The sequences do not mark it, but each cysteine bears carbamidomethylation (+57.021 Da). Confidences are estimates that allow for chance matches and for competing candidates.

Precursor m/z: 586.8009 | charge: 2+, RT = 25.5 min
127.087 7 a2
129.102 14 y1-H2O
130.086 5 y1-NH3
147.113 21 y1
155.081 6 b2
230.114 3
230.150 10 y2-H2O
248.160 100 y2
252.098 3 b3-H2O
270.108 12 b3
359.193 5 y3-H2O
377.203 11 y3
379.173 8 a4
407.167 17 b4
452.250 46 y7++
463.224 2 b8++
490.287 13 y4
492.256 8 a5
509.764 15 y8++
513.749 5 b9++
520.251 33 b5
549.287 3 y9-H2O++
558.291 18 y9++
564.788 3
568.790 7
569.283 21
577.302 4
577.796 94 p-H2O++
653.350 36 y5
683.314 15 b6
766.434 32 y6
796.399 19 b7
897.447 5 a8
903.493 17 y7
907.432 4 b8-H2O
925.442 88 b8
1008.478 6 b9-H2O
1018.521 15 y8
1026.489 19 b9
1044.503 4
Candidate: GPDHLYLETK
ID confidence: 0.99
Chemical formula: C53H81N13O17
Calculated mass: 1171.5873 Da
Error: -0.1 ppm
Explained intensity: 95%
Measured neutral mass: 1171.587 Da

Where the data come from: Sample details: run type: standard. Which fragmentation method? HCD. Material: synthetic peptides.